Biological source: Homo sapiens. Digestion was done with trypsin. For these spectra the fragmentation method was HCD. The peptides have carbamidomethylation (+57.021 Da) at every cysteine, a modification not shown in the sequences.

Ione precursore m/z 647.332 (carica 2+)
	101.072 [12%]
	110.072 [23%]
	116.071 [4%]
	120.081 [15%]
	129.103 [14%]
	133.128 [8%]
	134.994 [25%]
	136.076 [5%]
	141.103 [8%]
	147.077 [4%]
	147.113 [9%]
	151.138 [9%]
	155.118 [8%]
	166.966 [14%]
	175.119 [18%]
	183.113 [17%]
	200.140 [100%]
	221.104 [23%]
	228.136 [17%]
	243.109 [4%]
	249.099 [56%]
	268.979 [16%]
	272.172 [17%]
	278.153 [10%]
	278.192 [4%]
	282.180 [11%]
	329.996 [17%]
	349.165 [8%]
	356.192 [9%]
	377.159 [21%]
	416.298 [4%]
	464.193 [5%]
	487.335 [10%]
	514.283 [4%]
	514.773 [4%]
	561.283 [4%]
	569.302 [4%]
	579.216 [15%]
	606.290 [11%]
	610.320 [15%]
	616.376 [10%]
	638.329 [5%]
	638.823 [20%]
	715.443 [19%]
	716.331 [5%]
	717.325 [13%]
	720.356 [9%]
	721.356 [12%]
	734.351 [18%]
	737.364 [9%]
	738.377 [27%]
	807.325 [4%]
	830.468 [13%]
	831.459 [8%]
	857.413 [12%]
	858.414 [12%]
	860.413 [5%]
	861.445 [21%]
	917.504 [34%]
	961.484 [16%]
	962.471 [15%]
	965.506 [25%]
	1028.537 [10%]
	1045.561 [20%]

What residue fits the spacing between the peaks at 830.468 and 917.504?
The difference is 87.036, which corresponds to serine (S), residue mass 87.032.

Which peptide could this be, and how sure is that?
1. [Gln->pyro-Glu]-QHQSDVEALKR: secure

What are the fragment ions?
y(1)+ +R 175.119, y(3)+ +LK 416.298, y(4)+ +A 487.335, y(5)+ +E 616.376, y(6)+ +V 715.443, y(7)+ +D 830.468, y(8)+ +S 917.504, y(9)+ +Q 1045.561, b(2)+ +[Gln->pyro-Glu]-QH 249.099, b(3)+ +Q 377.159, b(4)+ +S 464.193, b(5)+ +D 579.216, b(7)+ +VE 807.325, y(9)-NH3+ 1028.537, y(9)-H2O++ 514.283, y(9)-NH3++ 514.773, a(2)+ 221.104, a(3)+ 349.165, parent-H2O++ 638.329, parent-NH3++ 638.823, Imm-Q 101.072, Imm-H 110.072

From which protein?
TRIO and F-actin-binding protein (TRIOBP, Q9H2D6), residues 2190 to 2200.

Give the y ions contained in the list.
y1, y3, y4, y5, y6, y7, y8 and y9.

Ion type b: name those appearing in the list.
b2, b3, b4, b5 and b7.